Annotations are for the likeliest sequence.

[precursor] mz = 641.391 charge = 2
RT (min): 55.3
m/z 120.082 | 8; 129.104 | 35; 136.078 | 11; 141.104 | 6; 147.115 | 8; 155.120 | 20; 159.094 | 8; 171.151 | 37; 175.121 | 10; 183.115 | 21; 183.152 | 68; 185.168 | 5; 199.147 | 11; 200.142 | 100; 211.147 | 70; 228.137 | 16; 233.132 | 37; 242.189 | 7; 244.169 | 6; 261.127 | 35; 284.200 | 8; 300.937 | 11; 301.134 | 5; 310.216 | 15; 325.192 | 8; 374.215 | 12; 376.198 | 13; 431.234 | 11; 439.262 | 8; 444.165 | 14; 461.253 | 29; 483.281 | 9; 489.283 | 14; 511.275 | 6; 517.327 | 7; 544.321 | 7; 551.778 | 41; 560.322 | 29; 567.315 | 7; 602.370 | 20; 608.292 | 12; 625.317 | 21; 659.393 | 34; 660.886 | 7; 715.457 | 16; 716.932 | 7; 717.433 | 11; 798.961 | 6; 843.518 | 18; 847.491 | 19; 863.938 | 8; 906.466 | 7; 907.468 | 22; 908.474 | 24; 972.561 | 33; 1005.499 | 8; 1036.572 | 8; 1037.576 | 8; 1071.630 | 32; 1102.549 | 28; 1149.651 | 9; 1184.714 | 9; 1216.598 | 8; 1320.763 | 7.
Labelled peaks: 175.121 -> y1, 376.198 -> y3, 489.283 -> y4, 602.370 -> y5, 715.457 -> y6, 843.518 -> y7, 972.561 -> y8, 1071.630 -> y9, 1184.714 -> y10, 211.147 -> b2, 310.216 -> b3, 439.262 -> b4, 567.315 -> b5, 183.152 -> a2
Proposed peptides: {"PLVEQLLLSNR": "99%"}
PTMs: none | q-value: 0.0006 | Source protein: Glutamate--tRNA ligase (gltX, A0AAW8RAL4) | Protein positions: 94-104 | Organism: Carnobacterium divergens | Neutral mass: 1280.767 Da | Specificity: one end was not made by the enzyme | Order taken from the database: S9-N10

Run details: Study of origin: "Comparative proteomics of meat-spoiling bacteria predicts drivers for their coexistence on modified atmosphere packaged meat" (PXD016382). Sample details: material: bacterial cells; medium: meat simulation medium; time: exponential growth phase. The enzyme used for digestion was trypsin. Acquisition details: instrument Q Exactive HF-X, fragmentation HCD.